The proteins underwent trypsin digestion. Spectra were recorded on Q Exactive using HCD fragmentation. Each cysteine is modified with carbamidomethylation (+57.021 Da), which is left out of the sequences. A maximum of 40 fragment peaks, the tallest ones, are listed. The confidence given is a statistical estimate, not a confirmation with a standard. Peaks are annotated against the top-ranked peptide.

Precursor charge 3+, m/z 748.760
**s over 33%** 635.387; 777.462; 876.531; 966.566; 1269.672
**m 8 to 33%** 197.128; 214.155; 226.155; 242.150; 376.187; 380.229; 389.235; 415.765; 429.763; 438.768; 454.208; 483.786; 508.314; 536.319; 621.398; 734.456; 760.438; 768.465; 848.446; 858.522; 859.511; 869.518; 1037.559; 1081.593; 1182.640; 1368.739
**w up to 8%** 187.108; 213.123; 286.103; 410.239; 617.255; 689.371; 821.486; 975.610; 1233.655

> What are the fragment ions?
y4 508.31; y5 +I 621.40; y6 +F 768.47; y7 +T 869.52; y8 +P 966.57; y8++ 483.79; y9 +D 1081.59; y10 +T 1182.64; y11 +S 1269.67; y12 +V 1368.74; b2 +QL 242.15; b6 635.39; b8 +AA 777.46; b8++ 389.24; b9 +V 876.53; b9++ 438.77; b8-NH3 760.44; b8-H2O++ 380.23; b9-H2O 858.52; b9-NH3 859.51; b9-H2O++ 429.76; a2 214.16; internal-VS 187.11; internal-PK 226.16; internal-PAAAV 410.24; internal-PKPAAA 536.32

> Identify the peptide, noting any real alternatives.
  QLPKPAAAVVSTDPTFITFLK (confident)

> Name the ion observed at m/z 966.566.
The peak at m/z 966.566 is y8: the last 8 residues (PTFITFLK), charge 1+.

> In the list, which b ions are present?
b2, b6, b8 and b9.

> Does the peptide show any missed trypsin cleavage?
None.